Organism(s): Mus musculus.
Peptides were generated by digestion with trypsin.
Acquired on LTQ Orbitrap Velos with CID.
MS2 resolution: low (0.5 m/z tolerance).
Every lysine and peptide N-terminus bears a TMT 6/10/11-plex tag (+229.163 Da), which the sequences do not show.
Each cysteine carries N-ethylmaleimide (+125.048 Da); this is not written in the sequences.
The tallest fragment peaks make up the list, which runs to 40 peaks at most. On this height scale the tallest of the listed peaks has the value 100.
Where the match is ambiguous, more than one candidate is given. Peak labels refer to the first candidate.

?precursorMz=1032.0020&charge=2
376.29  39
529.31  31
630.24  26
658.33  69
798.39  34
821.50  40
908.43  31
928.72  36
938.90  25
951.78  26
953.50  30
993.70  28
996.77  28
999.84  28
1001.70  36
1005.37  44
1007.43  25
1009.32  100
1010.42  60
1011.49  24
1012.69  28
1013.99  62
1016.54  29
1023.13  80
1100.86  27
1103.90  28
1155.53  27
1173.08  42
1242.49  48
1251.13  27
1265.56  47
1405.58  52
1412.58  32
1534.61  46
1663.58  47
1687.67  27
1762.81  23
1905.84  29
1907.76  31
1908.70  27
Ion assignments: 376.29 is y1 | 798.39 is y5 | 1155.53 is y7 | 1242.49 is y8 | 1405.58 is y9 | 1534.61 is y10 | 1663.58 is y11 | 1762.81 is y12 | 529.31 is b3 | 658.33 is b4 | 821.50 is b5 | 908.43 is b6 | 1265.56 is b8 | 1412.58 is b9 | 1687.67 is b12 | 630.24 is a4 | 1023.13 is precursor-H2O++
Suggested sequence: AVEEYSCEFGSMK
Reliability: almost certain
Modified residues: only the fixed ones; Elemental formula: C85[13C]8H141N17[15N]2O29S2; Calculated monoisotopic mass: 2061.9793 Da; Mass error: +4.9 ppm; Cleavages seen: 9 of 12; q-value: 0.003; Protein match: Solute carrier family 25 member 3 (Slc25a3, Q8VEM8); Specificity: one end was not made by the enzyme